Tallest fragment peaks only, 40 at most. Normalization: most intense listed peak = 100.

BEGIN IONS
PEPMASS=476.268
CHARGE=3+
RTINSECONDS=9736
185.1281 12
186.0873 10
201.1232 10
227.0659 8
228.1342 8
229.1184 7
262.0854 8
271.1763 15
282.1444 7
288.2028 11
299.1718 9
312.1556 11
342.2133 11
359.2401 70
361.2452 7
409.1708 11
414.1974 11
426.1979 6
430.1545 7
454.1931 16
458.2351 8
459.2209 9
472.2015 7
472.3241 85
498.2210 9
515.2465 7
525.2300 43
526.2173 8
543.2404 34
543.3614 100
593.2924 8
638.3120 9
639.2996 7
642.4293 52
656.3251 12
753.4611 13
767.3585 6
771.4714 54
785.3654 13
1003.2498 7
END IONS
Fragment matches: int(AI) 185.13, int(NA) 186.09, int(DL-CO) 201.12, b2-H2O 227.07, int(LN) 228.13, int(DL) 229.12, y2-NH3 271.18, y2 288.20, int(LNA) 299.17, y3-NH3 342.21, y3 359.24, int(DLNA) 414.20, b4-H2O 454.19, b4 472.20, y4 472.32, a5 515.25, b5-H2O 525.23, b5-NH3 526.22, b5 543.24, y5 543.36, b6-H2O 638.31, b6-NH3 639.30, y6 642.43, b6 656.33, y7-H2O 753.46, b7-H2O 767.36, y7 771.47, b7 785.37
Top hit: EDLNAIEVALALR (confidence 0.99)
Molecular formula: C62H107N17O21 | Theoretical neutral mass: 1425.7827 Da | Taxon: Chlorobaculum tepidum | Neutral mass: 1425.782 Da

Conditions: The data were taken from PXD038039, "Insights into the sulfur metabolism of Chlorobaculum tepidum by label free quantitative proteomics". The biological material was derived from Chlorobaculum tepidum TLS. Label-free proteomics of the green sulfur bacterium Chlorobaculum tepidum at different metabolic states: sulfur production (10 h), start (20 h) and end (40 h) of sulfur consumption after incubation. Whole cell lysates and purified extracellular sulfur globules were analysed. Conditions of this sample: material: whole cell lysate; time: 20 hours post incubation. For digestion, trypsin was used. Fragmentation by HCD.